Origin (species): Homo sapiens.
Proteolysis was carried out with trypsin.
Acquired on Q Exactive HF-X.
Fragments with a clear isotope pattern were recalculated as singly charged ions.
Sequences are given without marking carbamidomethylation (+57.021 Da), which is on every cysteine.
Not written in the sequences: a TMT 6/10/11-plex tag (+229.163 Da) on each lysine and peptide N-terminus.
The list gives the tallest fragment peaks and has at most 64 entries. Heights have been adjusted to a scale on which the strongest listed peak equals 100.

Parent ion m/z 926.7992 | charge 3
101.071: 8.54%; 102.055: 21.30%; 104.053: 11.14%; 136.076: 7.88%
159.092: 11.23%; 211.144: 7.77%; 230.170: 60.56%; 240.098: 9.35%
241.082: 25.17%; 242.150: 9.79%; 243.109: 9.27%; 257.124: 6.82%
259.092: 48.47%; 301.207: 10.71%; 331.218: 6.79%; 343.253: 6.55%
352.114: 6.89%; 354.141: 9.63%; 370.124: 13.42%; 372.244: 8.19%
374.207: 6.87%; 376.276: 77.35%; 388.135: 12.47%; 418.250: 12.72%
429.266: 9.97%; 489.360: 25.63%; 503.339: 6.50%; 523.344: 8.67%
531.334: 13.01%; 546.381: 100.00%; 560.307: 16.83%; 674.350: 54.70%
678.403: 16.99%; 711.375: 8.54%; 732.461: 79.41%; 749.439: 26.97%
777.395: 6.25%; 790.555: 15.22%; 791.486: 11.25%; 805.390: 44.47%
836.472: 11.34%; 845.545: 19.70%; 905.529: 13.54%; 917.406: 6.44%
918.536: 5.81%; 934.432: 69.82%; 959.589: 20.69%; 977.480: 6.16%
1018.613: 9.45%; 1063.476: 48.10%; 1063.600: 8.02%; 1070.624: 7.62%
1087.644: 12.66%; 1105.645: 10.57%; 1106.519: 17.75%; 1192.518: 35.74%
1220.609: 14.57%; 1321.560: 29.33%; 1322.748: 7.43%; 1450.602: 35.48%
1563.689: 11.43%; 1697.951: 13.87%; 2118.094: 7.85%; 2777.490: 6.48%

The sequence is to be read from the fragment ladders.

At charge 3+, a precursor m/z of 926.7992 gives a neutral mass of 2777.376 Da.

The y series goes from the C-terminus, and its starting value is water plus a proton (19.018):
y1 376.276: +357.258 = K(+229.16)
y2 489.360: +113.084 = L/I
y3 546.381: +57.021 = G
y4 732.461: +186.080 = W
y5 845.545: +113.084 = L/I
y6 959.589: +114.044 = N
y7 1087.644: +128.055 = Q
From the final y ion to the whole peptide (MH+): 1690.74 = a gap of unknown composition

b ladder, read from the N-terminal end, beginning with a proton (1.007):
b1 301.207: +300.200 = A with the terminal +229.16
b2 372.244: +71.037 = A
b3 429.266: +57.022 = G
b4 560.307: +131.041 = M
b5 674.350: +114.043 = N
b6 805.390: +131.040 = M
b7 934.432: +129.042 = E
b8 1063.476: +129.044 = E
b9 1192.518: +129.042 = E
b10 1321.560: +129.042 = E
b11 1450.602: +129.042 = E
b12 1563.689: +113.087 = L/I

b 1563.689 plus y 1087.644 differs from the neutral mass plus two protons by 128.06 = Q

The matching sequence is AAGMNMEEEEELQQNLWGLK, which has a calculated mass of 2777.377 Da. These steps cannot tell L from I.

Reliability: 99%
Fragment matches:
- 101.071: imm. Q
- 102.055: imm. E
- 104.053: imm. M
- 159.092: imm. W
- 230.170: whole tag
- 241.082: internal EE-H2O
- 242.150: internal LQ
- 243.109: internal QN
- 257.124: internal QQ
- 259.092: internal EE
- 301.207: b1
- 370.124: internal EEE-H2O
- 372.244: b2
- 376.276: y1
- 388.135: internal EEE
- 429.266: b3
- 489.360: y2
- 546.381: y3
- 560.307: b4
- 674.350: b5
- 732.461: y4
- 777.395: a6
- 805.390: b6
- 845.545: y5
- 917.406: b7-NH3
- 934.432: b7
- 959.589: y6
- 1063.476: b8
- 1070.624: y7-NH3
- 1087.644: y7
- 1192.518: b9
- 1321.560: b10
- 1450.602: b11
- 1563.689: b12